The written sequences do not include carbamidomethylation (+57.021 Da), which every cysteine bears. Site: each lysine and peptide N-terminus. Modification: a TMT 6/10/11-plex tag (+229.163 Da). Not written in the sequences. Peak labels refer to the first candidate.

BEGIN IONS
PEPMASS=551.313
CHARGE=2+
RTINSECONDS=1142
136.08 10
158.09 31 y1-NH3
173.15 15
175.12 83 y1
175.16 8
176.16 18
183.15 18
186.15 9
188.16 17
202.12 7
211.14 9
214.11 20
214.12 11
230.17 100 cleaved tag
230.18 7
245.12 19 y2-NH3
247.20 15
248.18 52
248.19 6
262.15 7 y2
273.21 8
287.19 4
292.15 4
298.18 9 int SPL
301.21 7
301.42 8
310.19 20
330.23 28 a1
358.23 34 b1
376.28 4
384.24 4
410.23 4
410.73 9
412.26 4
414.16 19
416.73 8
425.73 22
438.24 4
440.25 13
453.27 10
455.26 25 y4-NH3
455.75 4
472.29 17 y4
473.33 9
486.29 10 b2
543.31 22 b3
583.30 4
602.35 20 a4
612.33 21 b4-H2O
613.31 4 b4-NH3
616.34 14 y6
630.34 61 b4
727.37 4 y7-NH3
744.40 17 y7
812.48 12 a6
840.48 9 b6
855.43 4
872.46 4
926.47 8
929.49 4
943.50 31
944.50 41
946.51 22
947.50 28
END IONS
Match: QQGSPLSR
Reliability: 98%
Formula: C43[13C]4H81N14[15N]O15; Cleavages seen: 6 of 7; Protein: ARF GTPase-activating protein GIT2 (Git2, Q9JLQ2); Location: 356-363; Species: Mus musculus; Neutral mass: 1100.611 Da

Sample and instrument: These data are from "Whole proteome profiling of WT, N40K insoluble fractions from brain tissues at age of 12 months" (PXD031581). Derived from Mus musculus. Conditions of this sample: run type: fraction series; material: hippocampus; time: 12 months of age; extract: RIPA-insoluble fraction (8 M urea, 2% SDS); tmt mix: wild type and N40K transgenic; fraction: 32. Protein cleavage by trypsin. Data were collected with HCD fragmentation on Q Exactive HF.